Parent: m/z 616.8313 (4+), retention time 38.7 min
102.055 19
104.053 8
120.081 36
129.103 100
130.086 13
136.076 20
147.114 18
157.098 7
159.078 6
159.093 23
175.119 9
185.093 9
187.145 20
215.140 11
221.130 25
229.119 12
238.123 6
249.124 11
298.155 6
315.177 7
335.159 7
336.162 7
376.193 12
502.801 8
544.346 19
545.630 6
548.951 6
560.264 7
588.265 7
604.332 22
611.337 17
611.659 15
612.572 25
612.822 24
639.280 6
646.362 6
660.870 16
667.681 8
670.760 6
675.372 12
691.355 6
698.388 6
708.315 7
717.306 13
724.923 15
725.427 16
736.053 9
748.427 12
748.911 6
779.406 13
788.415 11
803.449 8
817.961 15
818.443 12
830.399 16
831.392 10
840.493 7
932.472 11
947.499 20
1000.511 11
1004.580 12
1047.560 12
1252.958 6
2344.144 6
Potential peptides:
* KNESEEIWKIFKEQMGLNLK	0.99
Modifications: none
Calculated monoisotopic mass: 2463.2832 Da
Precursor error: +5.2 ppm
Bond coverage: 11 of 19
Protein: GMP synthase [glutamine-hydrolyzing] subunit B (guaAB, Q6LYU3)
Protein positions: 61-80
Neutral mass: 2463.296 Da
Labelled peaks: 147.114 = y1+, 544.346 = y5+, 803.449 = y7+, 604.332 = y10++, 660.870 = y11++, 724.923 = y12++, 817.961 = y13++, 698.388 = y17+++, 779.406 = y19+++, 588.265 = b5+, 717.306 = b6+, 830.399 = b7+, 129.103 = y1-H2O+, 130.086 = y1-NH3+, 612.572 = prec-NH3++++, 102.055 = immonium E, 104.053 = immonium M, 120.081 = immonium F, 159.093 = immonium W, 612.822 = prec-NH3++++ 13C, 725.427 = y12++ 13C

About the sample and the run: Organisms in this study: Nitratidesulfovibrio vulgaris str. Hildenborough and Methanococcus maripaludis S2. Sample details: treatment: monoculture; material: whole cells; medium: CCMA medium, anaerobic, 37 °C; time: stationary phase. Proteins were digested with trypsin. Acquired on Orbitrap Exploris 480 with HCD.